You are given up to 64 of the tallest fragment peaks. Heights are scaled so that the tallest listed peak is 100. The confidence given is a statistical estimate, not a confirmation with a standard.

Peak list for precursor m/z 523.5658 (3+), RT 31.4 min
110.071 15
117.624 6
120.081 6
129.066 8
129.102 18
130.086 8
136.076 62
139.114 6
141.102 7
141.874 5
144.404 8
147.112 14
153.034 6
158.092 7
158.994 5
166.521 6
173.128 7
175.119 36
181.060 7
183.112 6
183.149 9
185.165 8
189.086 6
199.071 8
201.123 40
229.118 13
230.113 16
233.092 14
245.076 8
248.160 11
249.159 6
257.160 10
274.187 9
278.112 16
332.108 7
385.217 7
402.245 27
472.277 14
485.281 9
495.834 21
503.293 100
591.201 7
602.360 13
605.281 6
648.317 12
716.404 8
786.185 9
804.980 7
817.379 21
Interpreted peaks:
mz,ion
136.076,immonium Y
158.092,y1-NH3
173.128,int VT-CO
175.119,y1
183.112,int VT-H2O
201.123,int VT
230.113,int TQ
245.076,int ED
257.160,y2-NH3
274.187,y2
278.112,b2
332.108,int SED
385.217,y3-NH3
402.245,y3
485.281,y4-H2O
503.293,y4
591.201,b5-H2O
602.360,y5
716.404,y6
Candidate peptides: {"YNSEDEDNVTQVR": "very high, 99%"}
Mods: none
Calculated mass: 1567.6750 Da
Share of listed intensity explained: 57%
Cleavages seen: 7 of 12
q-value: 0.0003
From protein: Catalase (CAT, A0A671V6X8)
Protein's organism: Sparus aurata
Observed mass: 1567.676 Da
Order taken from the database: Y1-N2, S3-D7

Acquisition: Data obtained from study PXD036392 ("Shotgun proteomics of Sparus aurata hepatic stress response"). The sample was taken from Sparus aurata. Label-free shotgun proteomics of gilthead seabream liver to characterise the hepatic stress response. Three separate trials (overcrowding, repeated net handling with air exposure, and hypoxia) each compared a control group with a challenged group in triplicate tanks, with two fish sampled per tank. Protein cleavage by trypsin. Instrument | Q Exactive.